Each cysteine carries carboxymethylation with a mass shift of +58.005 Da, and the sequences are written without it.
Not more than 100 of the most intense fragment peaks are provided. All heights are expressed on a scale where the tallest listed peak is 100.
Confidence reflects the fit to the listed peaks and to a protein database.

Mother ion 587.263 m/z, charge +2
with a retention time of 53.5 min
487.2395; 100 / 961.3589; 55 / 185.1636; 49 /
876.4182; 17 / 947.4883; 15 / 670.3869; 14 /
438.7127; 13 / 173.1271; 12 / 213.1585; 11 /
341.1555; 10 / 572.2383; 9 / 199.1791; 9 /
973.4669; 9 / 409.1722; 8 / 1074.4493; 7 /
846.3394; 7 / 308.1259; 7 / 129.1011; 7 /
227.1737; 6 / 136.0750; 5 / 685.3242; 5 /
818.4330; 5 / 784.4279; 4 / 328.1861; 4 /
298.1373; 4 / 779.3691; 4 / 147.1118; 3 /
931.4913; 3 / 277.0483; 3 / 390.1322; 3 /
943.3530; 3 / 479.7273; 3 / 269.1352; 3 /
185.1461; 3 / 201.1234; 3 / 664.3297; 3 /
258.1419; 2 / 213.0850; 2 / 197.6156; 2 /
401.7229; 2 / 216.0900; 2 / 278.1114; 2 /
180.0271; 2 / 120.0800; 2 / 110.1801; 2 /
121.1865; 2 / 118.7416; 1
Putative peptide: VIDCLYTCK, 0.99
PTMs: only the fixed ones; Elemental formula: C50H80N10O18S2; Intensity explained: 42%; Source protein: Calsyntenin-1 (CLSTN1, O94985); Neutral mass: 1172.511 Da
Ion assignments:
147.1118: y1 +K
308.1259: y2 +C
409.1722: y3 +T
572.2383: y4 +Y
685.3242: y5 +L
846.3394: y6 +C
961.3589: y7 +D
1074.4493: y8 +I
213.1585: b2 +VI
328.1861: b3 +D
129.1011: y1-H2O
278.1114: y4-NH3++
943.3530: y7-H2O
185.1636: a2
390.1322: int IDC
136.0750: imm. Y

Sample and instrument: Source organism: Homo sapiens. Recorded for this sample: strain: adipose-derived mesenchymal stromal cells; material: conditioned medium; treatment: none (resting); extract: proteins retained on 3 kDa filter. Digestion: trypsin. Spectra were acquired on Orbitrap Fusion.